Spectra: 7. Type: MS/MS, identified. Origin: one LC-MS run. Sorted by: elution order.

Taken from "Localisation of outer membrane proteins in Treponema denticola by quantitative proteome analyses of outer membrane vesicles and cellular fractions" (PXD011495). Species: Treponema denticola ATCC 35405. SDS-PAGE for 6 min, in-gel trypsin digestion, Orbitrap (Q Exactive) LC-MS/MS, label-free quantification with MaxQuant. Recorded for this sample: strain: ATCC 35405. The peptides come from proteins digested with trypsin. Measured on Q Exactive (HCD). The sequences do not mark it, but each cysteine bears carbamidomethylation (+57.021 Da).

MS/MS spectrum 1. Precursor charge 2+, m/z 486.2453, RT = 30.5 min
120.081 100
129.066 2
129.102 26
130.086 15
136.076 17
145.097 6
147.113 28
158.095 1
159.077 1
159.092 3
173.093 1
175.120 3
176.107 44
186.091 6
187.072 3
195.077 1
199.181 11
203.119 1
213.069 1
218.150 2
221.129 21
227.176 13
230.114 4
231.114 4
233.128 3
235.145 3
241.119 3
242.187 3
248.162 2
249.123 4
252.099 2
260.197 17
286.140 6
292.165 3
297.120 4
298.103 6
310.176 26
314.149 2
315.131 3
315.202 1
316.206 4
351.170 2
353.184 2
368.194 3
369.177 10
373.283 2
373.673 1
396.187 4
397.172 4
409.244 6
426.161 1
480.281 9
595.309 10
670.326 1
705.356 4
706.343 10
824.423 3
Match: FTQN[Deamidated]AVYK
Estimated confidence: near certain, 99%
Modifications: deamidation on N4
Monoisotopic mass: 970.4760 Da
Precursor error: +0.1 ppm
Peak annotations:
y1 +K	147.113
y2 +Y	310.176
y3 +V	409.244
y4 +A	480.281
y5 +N[Deamidated]	595.309
y7 +TQ	824.423
b2 +FT	249.123
y1-H2O	129.102
y1-NH3	130.086
y2-H2O	292.165
y6-NH3	706.343
b2-H2O	231.114
a2	221.129
int N[Deamidated]A-CO	159.077
int N[Deamidated]A	187.072
int TQ	230.114
int N[Deamidated]AV	286.140
int QN[Deamidated]A	315.131
immonium F	120.081
immonium Y	136.076

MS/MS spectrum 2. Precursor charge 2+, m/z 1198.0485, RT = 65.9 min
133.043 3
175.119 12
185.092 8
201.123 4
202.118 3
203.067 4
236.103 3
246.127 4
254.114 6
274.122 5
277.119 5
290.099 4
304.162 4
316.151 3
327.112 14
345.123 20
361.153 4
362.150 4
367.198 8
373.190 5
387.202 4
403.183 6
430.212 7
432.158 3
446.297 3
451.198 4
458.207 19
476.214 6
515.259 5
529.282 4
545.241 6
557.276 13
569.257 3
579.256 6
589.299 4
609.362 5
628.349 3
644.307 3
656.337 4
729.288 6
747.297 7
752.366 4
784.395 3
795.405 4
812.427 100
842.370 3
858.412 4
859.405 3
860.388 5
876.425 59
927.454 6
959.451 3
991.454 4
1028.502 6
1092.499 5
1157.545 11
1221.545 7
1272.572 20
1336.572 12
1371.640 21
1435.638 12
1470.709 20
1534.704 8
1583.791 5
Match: LSDSPSCIVVDETDPSLQM[Oxidation]ER picked at isotope +1
Estimated confidence: near certain, 99%
Modifications: oxidation on M19
Monoisotopic mass: 2393.0727 Da
Peak annotations:
y1 +R	175.119
y2 +E	304.162
y3 +M[Oxidation]	451.198
y4 +Q	579.256
y7 +PSL	876.425
y8 +D	991.454
y9 +T	1092.499
y10 +E	1221.545
y11 +D	1336.572
y12 +V	1435.638
y13 +V	1534.704
b2 +LS	201.123
b3 +D	316.151
b4 +S	403.183
b7 +PSC	747.297
b8 +I	860.388
b9 +V	959.451
y3-CH4SO	387.202
y4-CH4SO	515.259
y7-CH4SO	812.427
y7-H2O	858.412
y7-NH3	859.405
y8-CH4SO	927.454
y9-CH4SO	1028.502
y10-CH4SO	1157.545
y11-CH4SO	1272.572
y12-CH4SO	1371.640
y13-CH4SO	1470.709
y14-CH4SO	1583.791
b6-H2O	569.257
b7-H2O	729.288
b8-H2O	842.370
int SDS	290.099
int PSC-H2O	327.112
int PSC	345.123
int SCI	361.153
int CIV	373.190
int SPSC	432.158
int PSCI	458.207
int PSCIV	557.276
immonium C(cam)	133.043

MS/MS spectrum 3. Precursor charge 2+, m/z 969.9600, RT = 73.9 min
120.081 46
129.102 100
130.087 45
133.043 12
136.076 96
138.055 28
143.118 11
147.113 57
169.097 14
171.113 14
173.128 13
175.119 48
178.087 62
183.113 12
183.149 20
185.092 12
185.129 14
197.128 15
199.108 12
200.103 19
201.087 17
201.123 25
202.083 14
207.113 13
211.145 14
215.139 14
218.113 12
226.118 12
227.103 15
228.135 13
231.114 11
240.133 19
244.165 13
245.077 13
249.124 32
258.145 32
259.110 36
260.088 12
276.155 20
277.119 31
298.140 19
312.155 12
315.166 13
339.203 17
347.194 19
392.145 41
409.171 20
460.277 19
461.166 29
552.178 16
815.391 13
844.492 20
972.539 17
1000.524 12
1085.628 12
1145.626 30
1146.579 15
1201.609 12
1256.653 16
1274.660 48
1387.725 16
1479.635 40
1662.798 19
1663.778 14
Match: [Acetyl]-YADCIESVDRLDLAEK
Estimated confidence: very likely, 90%
Modifications: acetylation on the N-terminus
Monoisotopic mass: 1937.9041 Da
Precursor error: +0.7 ppm
Peak annotations:
y1 +K	147.113
y2 +E	276.155
y3 +A	347.194
y4 +L	460.277
y7 +RLD	844.492
y10 +SVD	1145.626
y11 +E	1274.660
y12 +I	1387.725
y14 +DC	1662.798
b2 +[Acetyl]-YA	277.119
b3 +D	392.145
b4 +C	552.178
b12	1479.635
b14 +LA	1663.778
y1-H2O	129.102
y1-NH3	130.087
y2-H2O	258.145
y11-H2O	1256.653
b2-H2O	259.110
a1	178.087
a2	249.124
int LA	185.129
int AE	201.087
immonium C(cam)	133.043
immonium Y	136.076

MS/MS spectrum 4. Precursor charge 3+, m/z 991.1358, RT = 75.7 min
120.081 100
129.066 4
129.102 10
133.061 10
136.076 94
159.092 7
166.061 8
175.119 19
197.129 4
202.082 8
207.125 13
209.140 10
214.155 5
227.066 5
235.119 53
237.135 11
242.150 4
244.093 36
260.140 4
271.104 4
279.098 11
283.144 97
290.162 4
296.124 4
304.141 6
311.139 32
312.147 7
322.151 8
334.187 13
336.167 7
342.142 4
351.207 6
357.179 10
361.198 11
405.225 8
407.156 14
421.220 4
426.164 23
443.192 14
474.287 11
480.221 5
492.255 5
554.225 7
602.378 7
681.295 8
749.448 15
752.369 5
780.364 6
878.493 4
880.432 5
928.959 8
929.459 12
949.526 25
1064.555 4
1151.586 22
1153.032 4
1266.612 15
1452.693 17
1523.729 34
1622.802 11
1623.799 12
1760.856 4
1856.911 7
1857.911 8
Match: FYDQLSNSASPHVAWDSDAEFKLWR picked at isotope +2
Estimated confidence: very likely, 95%
Modifications: none
Monoisotopic mass: 2968.3780 Da
Peak annotations:
y1 +R	175.119
y2 +W	361.198
y3 +L	474.287
y4 +K	602.378
y5 +F	749.448
y6 +E	878.493
y7 +A	949.526
y8 +D	1064.555
y9 +S	1151.586
y10 +D	1266.612
y11 +W	1452.693
y12 +A	1523.729
y13 +V	1622.802
y14 2+ +H	880.432
y15 +P	1856.911
y15 2+	928.959
b2 +FY	311.139
b3 +D	426.164
b4 +Q	554.225
a2	283.144
int SN	202.082
int PH-CO	207.125
int HV-CO	209.140
int QL-CO	214.155
int PH	235.119
int HV	237.135
int QL	242.150
int DQ	244.093
int YD	279.098
int SPH-H2O	304.141
int SPH	322.151
int PHV	334.187
int DQL	357.179
int PHVA	405.225
int YDQ	407.156
int SPHV	421.220
immonium F	120.081
immonium Y	136.076
immonium W	159.092
y15 2+ isotope	929.459
y13 isotope	1623.799
y15 isotope	1857.911

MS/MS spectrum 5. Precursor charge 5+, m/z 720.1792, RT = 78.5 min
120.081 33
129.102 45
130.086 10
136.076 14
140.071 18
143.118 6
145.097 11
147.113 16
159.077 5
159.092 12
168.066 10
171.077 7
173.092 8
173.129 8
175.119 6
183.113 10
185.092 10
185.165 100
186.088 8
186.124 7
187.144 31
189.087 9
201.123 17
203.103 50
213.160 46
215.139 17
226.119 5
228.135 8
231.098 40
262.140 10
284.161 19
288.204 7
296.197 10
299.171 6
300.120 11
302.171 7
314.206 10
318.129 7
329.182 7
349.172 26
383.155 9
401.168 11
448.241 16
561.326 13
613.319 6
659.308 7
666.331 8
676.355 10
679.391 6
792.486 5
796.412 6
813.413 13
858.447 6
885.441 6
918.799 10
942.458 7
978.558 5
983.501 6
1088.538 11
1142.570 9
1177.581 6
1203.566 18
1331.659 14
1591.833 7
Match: LVTESTIVTLNAAGKDYEVFIKDFQHDIVSDK picked at isotope +1
Estimated confidence: very likely, 90%
Modifications: none
Monoisotopic mass: 3594.8457 Da
Peak annotations:
y1 +K	147.113
y2 +D	262.140
y3 +S	349.172
y4 +V	448.241
y5 +I	561.326
y6 +D	676.355
y7 +H	813.413
y9 +FQ	1088.538
y10 +D	1203.566
y11 +K	1331.659
y11 2+	666.331
y13 2+ +FI	796.412
y20 2+	1177.581
b2 +LV	213.160
b3 +T	314.206
y1-H2O	129.102
y1-NH3	130.086
b3-H2O	296.197
b6-H2O	613.319
a2	185.165
int ST-H2O	171.077
int VT-CO	173.129
int VT-H2O	183.113
int NA	186.088
int GK	186.124
int TI-CO	187.144
int ST	189.087
int VT	201.123
int TE-CO	203.103
int TI	215.139
int LN	228.135
int TE	231.098
int STI-H2O	284.161
int LNA	299.171
int TES-H2O	300.120
int STI	302.171
int TES	318.129
int TLN	329.182
immonium F	120.081
immonium Y	136.076

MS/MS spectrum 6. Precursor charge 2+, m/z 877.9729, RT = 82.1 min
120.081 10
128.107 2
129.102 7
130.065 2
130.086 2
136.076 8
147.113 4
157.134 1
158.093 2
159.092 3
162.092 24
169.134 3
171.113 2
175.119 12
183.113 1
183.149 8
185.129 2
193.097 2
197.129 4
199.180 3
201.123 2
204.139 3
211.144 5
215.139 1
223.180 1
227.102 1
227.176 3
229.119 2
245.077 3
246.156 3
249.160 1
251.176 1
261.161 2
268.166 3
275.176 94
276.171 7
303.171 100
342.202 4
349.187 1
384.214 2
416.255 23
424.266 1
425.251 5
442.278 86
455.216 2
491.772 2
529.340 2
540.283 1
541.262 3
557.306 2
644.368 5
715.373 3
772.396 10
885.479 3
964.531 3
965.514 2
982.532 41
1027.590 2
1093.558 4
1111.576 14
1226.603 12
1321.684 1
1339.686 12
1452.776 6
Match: [Delta:H(2)C(2)]-LYILDEPLGGTDPVAR
Estimated confidence: very likely, 85%
Modifications: an acetaldehyde adduct on the N-terminus
Monoisotopic mass: 1753.9251 Da
Precursor error: +3.5 ppm
Peak annotations:
y1 +R	175.119
y2 +A	246.156
y4 +PV	442.278
y5 +D	557.306
y7 +GT	715.373
y8 +G	772.396
y9 +L	885.479
y10 +P	982.532
y10 2+	491.772
y11 +E	1111.576
y12 +D	1226.603
y13 +L	1339.686
y14 +I	1452.776
b2 +[Delta:H(2)C(2)]-LY	303.171
b3 +I	416.255
b4 +L	529.340
b5 +D	644.368
y1-NH3	158.093
y4-H2O	424.266
y4-NH3	425.251
y5-NH3	540.283
y10-H2O	964.531
y10-NH3	965.514
y11-H2O	1093.558
y13-H2O	1321.684
a2	275.176
int PV-CO	169.134
int LG	171.113
int PL-CO	183.149
int PV	197.129
int IL-CO	199.180
int LD-CO	201.123
int PL	211.144
int EP	227.102
int IL	227.176
int LD	229.119
int DE	245.077
int PLG	268.166
int ILD	342.202
int LDEP	455.216
int PLGGTD	541.262
immonium Y	136.076

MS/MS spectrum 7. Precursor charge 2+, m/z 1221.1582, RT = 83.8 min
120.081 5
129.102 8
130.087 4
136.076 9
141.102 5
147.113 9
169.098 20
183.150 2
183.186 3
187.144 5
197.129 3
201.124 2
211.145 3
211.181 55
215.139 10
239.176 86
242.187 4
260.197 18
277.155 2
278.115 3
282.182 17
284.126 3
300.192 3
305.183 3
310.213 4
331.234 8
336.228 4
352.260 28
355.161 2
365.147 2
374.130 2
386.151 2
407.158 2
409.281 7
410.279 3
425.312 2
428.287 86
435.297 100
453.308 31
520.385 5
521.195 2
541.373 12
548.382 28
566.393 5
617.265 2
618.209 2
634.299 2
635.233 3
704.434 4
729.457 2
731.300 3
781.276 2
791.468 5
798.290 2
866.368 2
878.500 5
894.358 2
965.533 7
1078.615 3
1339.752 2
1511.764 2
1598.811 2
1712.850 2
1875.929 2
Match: [Delta:H(2)C(2)]-VLLTIYNSGDNFLSSSYLPALK
Estimated confidence: very likely, 90%
Modifications: an acetaldehyde adduct on the N-terminus
Monoisotopic mass: 2440.2890 Da
Precursor error: +5.3 ppm
Peak annotations:
y1 +K	147.113
y2 +L	260.197
y3 +A	331.234
y4 +P	428.287
y5 +L	541.373
y6 +Y	704.434
y7 +S	791.468
y8 +S	878.500
y9 +S	965.533
y10 +L	1078.615
y14	1511.764
y15 +S	1598.811
y16 +N	1712.850
y17 +Y	1875.929
b2 +[Delta:H(2)C(2)]-VL	239.176
b3 +L	352.260
b4 +T	453.308
b5 +I	566.393
b6 +Y	729.457
y1-H2O	129.102
y1-NH3	130.087
y2-H2O	242.187
y4-H2O	410.279
b4-H2O	435.297
b5-H2O	548.382
a2	211.181
a4	425.312
int PA-CO	141.102
int PA	169.098
int LP-CO	183.150
int LT-CO	187.144
int LT-H2O	197.129
int LS	201.124
int LP	211.145
int LT	215.139
int IY	277.155
int YN	278.115
int LPA	282.182
int YNS	365.147
int NSGD	374.130
immonium F	120.081
immonium Y	136.076